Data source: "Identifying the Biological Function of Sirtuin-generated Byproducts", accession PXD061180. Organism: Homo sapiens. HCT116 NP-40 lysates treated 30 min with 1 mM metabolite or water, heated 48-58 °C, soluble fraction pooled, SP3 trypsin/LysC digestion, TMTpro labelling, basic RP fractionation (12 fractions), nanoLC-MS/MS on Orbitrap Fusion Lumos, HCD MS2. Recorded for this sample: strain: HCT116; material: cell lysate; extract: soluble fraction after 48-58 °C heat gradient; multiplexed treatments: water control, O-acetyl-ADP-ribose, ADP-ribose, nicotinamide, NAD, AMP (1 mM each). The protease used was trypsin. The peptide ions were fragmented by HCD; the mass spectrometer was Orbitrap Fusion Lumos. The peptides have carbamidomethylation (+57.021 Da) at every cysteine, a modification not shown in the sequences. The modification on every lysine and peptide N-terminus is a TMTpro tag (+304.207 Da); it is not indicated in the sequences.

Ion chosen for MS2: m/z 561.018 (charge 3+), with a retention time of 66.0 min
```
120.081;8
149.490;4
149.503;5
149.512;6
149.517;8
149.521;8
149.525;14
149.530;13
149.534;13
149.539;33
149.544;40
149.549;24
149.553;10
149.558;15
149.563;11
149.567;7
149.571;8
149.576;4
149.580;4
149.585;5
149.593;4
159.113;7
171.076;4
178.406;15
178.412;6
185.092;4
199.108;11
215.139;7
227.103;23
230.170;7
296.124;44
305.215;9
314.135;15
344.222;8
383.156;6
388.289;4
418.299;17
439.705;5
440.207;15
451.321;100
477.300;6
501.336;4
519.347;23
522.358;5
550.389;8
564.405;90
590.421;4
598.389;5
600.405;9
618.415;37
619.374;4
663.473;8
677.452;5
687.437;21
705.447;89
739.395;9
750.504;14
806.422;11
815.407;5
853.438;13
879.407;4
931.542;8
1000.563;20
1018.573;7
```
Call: LTVSPESVLK
Estimated probability: 99%
PTMs: only the fixed ones
Molecular formula: C64[13C]14H135N13[15N]4O22
Calculated mass: 1680.0319 Da
Bond coverage: 8 of 9
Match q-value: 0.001
Protein: Adenosine kinase (ADK, P55263)
Residues: 189-198
Organism: Homo sapiens
Neutral mass: 1680.032 Da
Termini: one end was not made by the enzyme
Peak labels:
185.092 internal-SP
199.108 internal-PE-CO
227.103 internal-PE
296.124 internal-SPE-H2O
305.215 cleaved tag
314.135 internal-SPE
418.299 b1
451.321 y1
501.336 b2-H2O
519.347 b2
564.405 y2
590.421 a3
600.405 b3-H2O
618.415 b3
663.473 y3
677.452 a4
687.437 b4-H2O
705.447 b4
750.504 y4
931.542 b6
1000.563 b7-H2O
1018.573 b7